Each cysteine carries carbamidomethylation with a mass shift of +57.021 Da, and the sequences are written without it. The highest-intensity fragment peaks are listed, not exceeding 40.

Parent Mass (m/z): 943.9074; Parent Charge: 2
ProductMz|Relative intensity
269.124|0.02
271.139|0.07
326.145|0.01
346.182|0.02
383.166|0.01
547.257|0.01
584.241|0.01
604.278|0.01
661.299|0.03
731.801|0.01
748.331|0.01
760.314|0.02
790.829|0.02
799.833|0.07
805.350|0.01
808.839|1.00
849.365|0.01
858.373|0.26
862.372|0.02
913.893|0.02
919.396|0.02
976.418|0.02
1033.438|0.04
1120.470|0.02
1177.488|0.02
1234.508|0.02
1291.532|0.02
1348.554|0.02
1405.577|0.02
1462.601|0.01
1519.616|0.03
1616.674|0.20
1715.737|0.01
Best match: [+43.0058]-QVPGGGGGGGSGGGGGSGGGGSGGGR
Confidence: 99%
Calculated monoisotopic mass: 1885.8011 Da
Intensity explained: 98%
Cleavages seen: 20 of 25
Taxon: Homo sapiens
Observed mass: 1885.800 Da
Peak identities:
internal PGGG 269.124
b2 271.139
internal PGGGG 326.145
y4 346.182
internal PGGGGG 383.166
y7 547.257
y8 604.278
y9 661.299
y22(2+) 731.801
y10 748.331
y23(2+) 760.314
y24-H2O(2+) 799.833
y11 805.350
y24(2+) 808.839
y25-H2O(2+) 849.365
y25(2+) 858.373
y12 862.372
y13 919.396
y14 976.418
y15 1033.438
y16 1120.470
y17 1177.488
y18 1234.508
y19 1291.532
y20 1348.554
y21 1405.577
y22 1462.601
y23 1519.616
y24 1616.674
y25 1715.737

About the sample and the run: The material is from Homo sapiens. Sample details: strain: BT-474; material: cultured breast cancer cells; extract: full proteome, hydrophilic strong anion exchange fractionation; fraction: 1. Protease: trypsin. The spectra were recorded with HCD fragmentation.